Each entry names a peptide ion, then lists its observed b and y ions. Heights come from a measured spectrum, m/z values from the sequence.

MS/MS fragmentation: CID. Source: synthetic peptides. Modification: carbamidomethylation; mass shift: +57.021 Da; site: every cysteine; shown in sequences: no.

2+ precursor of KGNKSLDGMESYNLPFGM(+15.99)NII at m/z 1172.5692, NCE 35
428.262 : 4 = b4
563.286 : 6 = y5
628.378 : 3 = b6
710.354 : 2 = y6
743.405 : 60 = b7
800.426 : 3 = b8
807.407 : 68 = y7
817.896 : 1 = b15(2+)
891.430 : 4 = b16(2+)
919.941 : 2 = b17(2+)
920.491 : 16 = y8
931.467 : 9 = b9
993.458 : 6 = b18(2+)
1022.990 : 2 = y18(2+)
1034.534 : 9 = y9
1050.480 : 10 = b19(2+)
1060.509 : 25 = b10
1080.011 : 2 = y19(2+)
1107.022 : 53 = b20(2+)
1108.522 : 14 = y20(2+)
1147.541 : 7 = b11
1197.597 : 3 = y10
1284.629 : 7 = y11
1310.604 : 12 = b12
1413.672 : 4 = y12
1424.647 : 15 = b13
1537.732 : 100 = b14
1601.734 : 25 = y14
1634.784 : 2 = b15
1716.761 : 3 = y15
1781.853 : 11 = b16
1838.874 : 2 = b17

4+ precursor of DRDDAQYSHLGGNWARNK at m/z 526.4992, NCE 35
225.463 : 5 = y5(3+)
244.651 : 3 = y4(2+)
251.598 : 6 = b4(2+)
261.156 : 3 = y2
272.135 : 5 = b2
287.117 : 5 = b5(2+)
337.690 : 12 = y5(2+)
351.146 : 6 = b6(2+)
363.485 : 2 = b9(3+)
384.872 : 34 = y10(3+)
387.162 : 9 = b3
394.712 : 3 = y6(2+)
401.179 : 3 = b10(3+)
413.883 : 22 = y11(3+)
417.257 : 14 = y3
423.222 : 8 = y7(2+)
432.678 : 8 = b7(2+)
439.194 : 3 = b12(3+)
451.733 : 62 = y8(2+)
468.237 : 25 = y12(3+)
476.194 : 9 = b8(2+)
477.208 : 5 = b13(3+)
488.294 : 52 = y4
502.189 : 46 = b4
508.275 : 89 = y9(2+)
510.924 : 15 = y13(3+)
534.603 : 11 = y14(3+)
539.234 : 2 = b14(3+)
544.723 : 32 = b9(2+)
562.913 : 2 = b15(3+)
573.226 : 38 = b5
576.805 : 51 = y10(2+)
601.265 : 31 = b10(2+)
611.287 : 8 = y16(3+)
614.947 : 20 = b16(3+)
620.321 : 94 = y11(2+)
629.776 : 12 = b11(2+)
652.961 : 68 = b17(3+)
658.287 : 54 = b12(2+)
663.321 : 8 = y17(3+)
674.373 : 11 = y5
701.285 : 100 = b6
715.308 : 58 = b13(2+)
765.882 : 9 = y13(2+)
788.416 : 2 = y6
808.348 : 5 = b14(2+)
845.438 : 2 = y7
864.348 : 18 = b7
902.459 : 14 = y8
916.427 : 2 = y16(2+)
951.380 : 12 = b8
1015.543 : 5 = y9
1088.439 : 2 = b9

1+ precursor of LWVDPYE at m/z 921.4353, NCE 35
300.171 : 11 = b2
311.124 : 10 = y2
399.239 : 2 = b3
408.177 : 100 = y3
514.266 : 17 = b4
523.203 : 54 = y4
611.319 : 8 = b5
622.272 : 16 = y5
774.382 : 51 = b6
808.351 : 5 = y6

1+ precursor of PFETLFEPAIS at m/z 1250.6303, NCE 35
374.171 : 5 = b3
387.224 : 2 = y4
475.219 : 3 = b4
516.266 : 2 = y5
588.303 : 10 = b5
663.335 : 3 = y6
735.371 : 15 = b6
864.414 : 84 = b7
877.467 : 2 = y8
961.467 : 4 = b8
1006.509 : 1 = y9
1032.504 : 24 = b9
1145.588 : 100 = b10

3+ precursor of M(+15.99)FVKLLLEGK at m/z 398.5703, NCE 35
204.134 : 22 = y2
223.634 : 11 = y4(2+)
280.176 : 11 = y5(2+)
295.111 : 11 = b2
318.183 : 6 = b5(2+)
333.177 : 28 = y3
336.718 : 17 = y6(2+)
374.725 : 44 = b6(2+)
431.267 : 11 = b7(2+)
446.261 : 100 = y4
450.300 : 44 = y8(2+)
495.788 : 17 = b8(2+)
524.299 : 39 = b9(2+)
559.345 : 17 = y5
635.359 : 22 = b5
672.429 : 6 = y6
748.443 : 11 = b6

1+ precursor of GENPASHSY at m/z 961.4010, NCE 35
406.172 : 25 = y3
493.204 : 14 = y4
556.236 : 5 = b6
564.241 : 3 = y5
661.294 : 91 = y6
693.295 : 90 = b7
775.337 : 50 = y7
780.327 : 100 = b8

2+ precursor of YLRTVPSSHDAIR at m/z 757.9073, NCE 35
277.155 : 2 = b2
288.203 : 1 = y2
359.240 : 56 = y3
433.256 : 10 = b3
441.725 : 3 = y8(2+)
452.748 : 2 = b8(2+)
474.267 : 5 = y4
521.277 : 2 = b9(2+)
534.303 : 5 = b4
578.791 : 33 = b10(2+)
611.326 : 10 = y5
614.309 : 36 = b11(2+)
619.834 : 8 = y11(2+)
633.372 : 15 = b5
670.852 : 13 = b12(2+)
676.376 : 4 = y12(2+)
698.358 : 5 = y6
730.425 : 6 = b6
785.390 : 4 = y7
817.457 : 4 = b7
882.443 : 67 = y8
904.489 : 4 = b8
981.511 : 16 = y9
1041.548 : 8 = b9
1082.559 : 32 = y10
1156.575 : 100 = b10
1227.612 : 5 = b11
1340.696 : 28 = b12